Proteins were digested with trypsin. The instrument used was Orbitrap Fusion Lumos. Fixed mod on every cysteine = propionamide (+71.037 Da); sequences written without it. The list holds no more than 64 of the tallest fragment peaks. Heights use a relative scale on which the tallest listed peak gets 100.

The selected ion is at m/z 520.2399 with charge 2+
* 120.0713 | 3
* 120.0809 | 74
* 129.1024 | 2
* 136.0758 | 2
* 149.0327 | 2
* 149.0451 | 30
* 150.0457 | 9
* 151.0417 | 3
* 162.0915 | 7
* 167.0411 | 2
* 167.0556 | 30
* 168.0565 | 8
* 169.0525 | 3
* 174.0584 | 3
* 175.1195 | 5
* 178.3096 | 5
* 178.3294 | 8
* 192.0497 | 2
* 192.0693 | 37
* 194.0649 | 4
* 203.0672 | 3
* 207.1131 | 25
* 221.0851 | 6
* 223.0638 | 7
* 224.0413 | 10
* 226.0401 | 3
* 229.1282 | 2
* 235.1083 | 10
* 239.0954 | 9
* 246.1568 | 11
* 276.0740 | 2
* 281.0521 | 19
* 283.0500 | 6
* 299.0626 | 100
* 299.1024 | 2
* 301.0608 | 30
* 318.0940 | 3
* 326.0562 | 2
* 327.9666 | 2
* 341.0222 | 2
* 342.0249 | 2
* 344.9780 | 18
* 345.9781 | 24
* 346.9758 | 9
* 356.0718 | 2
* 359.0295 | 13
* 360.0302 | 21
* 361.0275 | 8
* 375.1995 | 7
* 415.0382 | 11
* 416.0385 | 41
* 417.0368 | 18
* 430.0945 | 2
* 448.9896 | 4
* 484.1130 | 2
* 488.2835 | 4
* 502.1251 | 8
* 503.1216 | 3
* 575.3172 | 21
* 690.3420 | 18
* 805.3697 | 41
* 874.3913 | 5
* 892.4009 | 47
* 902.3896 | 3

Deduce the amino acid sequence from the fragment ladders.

Neutral mass 1038.465 Da (precursor m/z 520.2399, 2+).

For the y series, read from the C-terminus and start from water plus a proton (19.018):
y1 175.1195: +156.1017 = R
y2 246.1568: +71.0373 = A
y3 375.1995: +129.0427 = E
y4 488.2835: +113.0840 = L/I
y5 575.3172: +87.0337 = S
y6 690.3420: +115.0248 = D
y7 805.3697: +115.0277 = D
y8 892.4009: +87.0312 = S
Step from the final y ion to the whole peptide (MH+): 147.07 = F

Record: peptide FSDDSIEAR, matched; mass 1038.462 Da, calculated. Note that the steps do not separate L from I.

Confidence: confident, 99%
Peak identities: 120.0809 Imm-F; 175.1195 y1; 207.1131 a2; 229.1282 y2-NH3; 235.1083 b2; 246.1568 y2; 318.0940 internal-SDD; 375.1995 y3; 488.2835 y4; 575.3172 y5; 690.3420 y6; 805.3697 y7; 874.3913 y8-H2O; 892.4009 y8